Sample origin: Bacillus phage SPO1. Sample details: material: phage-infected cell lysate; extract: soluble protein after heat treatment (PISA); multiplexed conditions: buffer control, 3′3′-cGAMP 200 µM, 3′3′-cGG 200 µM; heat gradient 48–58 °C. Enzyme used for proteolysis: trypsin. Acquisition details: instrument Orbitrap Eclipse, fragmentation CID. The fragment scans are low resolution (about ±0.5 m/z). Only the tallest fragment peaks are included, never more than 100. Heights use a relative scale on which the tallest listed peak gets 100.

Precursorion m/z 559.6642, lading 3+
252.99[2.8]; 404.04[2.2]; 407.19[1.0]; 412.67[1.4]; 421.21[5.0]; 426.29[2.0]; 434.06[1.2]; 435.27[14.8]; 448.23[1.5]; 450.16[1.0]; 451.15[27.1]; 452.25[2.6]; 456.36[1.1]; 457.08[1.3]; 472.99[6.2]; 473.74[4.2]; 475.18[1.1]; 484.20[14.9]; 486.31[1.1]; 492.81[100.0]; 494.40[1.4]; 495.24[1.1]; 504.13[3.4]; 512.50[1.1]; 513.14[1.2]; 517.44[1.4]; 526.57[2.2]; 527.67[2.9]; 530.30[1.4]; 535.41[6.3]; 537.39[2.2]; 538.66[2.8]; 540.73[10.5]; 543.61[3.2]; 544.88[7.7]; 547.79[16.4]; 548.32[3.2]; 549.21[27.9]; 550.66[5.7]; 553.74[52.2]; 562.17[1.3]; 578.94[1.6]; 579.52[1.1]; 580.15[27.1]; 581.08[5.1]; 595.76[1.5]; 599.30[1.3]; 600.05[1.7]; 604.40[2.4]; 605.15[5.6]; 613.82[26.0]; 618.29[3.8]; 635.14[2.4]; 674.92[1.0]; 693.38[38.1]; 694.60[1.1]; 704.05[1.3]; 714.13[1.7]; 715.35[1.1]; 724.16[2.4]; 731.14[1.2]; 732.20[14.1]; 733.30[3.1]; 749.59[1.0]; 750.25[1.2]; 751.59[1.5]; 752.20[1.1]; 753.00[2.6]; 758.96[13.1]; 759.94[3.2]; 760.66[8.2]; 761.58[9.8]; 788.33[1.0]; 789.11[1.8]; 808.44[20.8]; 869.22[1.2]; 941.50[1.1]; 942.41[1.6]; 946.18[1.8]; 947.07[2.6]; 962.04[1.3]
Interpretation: (+304.21)-VLTNHDLEK(+304.21) (prob. 0.99)
Modified residues: a TMTpro tag on the N-terminus and a TMTpro tag on K9
Theoretical neutral mass: 1675.9754 Da
Mass error: -2.8 ppm
Matched intensity: 69%
Neutral mass: 1675.971 Da
Stretches of unproven order: L2-T3
Marked peaks: 451.15 y1 +K(+304.21) | 580.15 y2 +E | 693.38 y3 +L | 808.44 y4 +D | 404.04 b1 +(+304.21)-V | 618.29 b3 +LT | 732.20 b4 +N | 435.27 b5²⁺ +H | 492.81 b6²⁺ +D | 549.21 b7²⁺ +L | 613.82 b8²⁺ +E | 484.20 b6-NH3²⁺ or b6-H2O²⁺ | 540.73 b7-NH3²⁺ or b7-H2O²⁺ | 553.74 prec-H2O³⁺ | 452.25 y1 M+1 | 581.08 y2 M+1 | 733.30 b4 M+1